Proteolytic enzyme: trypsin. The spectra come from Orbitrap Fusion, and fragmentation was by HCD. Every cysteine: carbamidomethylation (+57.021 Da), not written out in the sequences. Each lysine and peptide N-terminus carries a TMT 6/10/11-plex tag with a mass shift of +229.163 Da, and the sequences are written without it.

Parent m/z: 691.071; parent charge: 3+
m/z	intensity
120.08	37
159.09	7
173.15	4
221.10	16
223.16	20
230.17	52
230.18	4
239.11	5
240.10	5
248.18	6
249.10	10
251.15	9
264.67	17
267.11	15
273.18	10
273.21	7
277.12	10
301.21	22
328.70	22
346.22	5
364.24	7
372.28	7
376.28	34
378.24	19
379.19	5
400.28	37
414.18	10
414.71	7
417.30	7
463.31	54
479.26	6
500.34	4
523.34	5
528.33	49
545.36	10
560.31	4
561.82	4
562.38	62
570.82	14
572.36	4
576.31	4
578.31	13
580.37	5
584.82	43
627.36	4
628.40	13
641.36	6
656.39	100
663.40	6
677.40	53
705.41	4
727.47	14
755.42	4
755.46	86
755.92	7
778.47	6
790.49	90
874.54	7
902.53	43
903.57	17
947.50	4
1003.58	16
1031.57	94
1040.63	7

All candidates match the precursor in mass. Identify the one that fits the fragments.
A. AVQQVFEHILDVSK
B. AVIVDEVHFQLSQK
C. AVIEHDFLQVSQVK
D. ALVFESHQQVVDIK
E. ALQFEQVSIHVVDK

AVQQVFEHILDVSK, choice A. The b and y ions that match come to 17 for A, 4 for B, 3 for C, 2 for D and 3 for E.

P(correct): 99%
Peak identities:
m/z 120.08: Imm-F
m/z 223.16: y2-H2O++
m/z 230.17: tag ion
m/z 239.11: EH-CO internal
m/z 249.10: EH-H2O internal
m/z 251.15: HI internal
m/z 267.11: EH internal
m/z 273.21: a1
m/z 277.12: FE internal
m/z 301.21: b1
m/z 364.24: HIL internal
m/z 372.28: a2
m/z 376.28: y1
m/z 400.28: b2
m/z 414.18: FEH internal
m/z 463.31: y2
m/z 479.26: HILD internal
m/z 500.34: a3
m/z 528.33: b3
m/z 562.38: y3
m/z 584.82: b8++
m/z 628.40: a4
m/z 641.36: b9++
m/z 656.39: b4
m/z 677.40: y4
m/z 727.47: a5
m/z 755.42: b11++
m/z 755.46: b5
m/z 755.92: b11++ isotope
m/z 790.49: y5
m/z 874.54: a6
m/z 902.53: b6
m/z 903.57: y6
m/z 1003.58: a7
m/z 1031.57: b7
m/z 1040.63: y7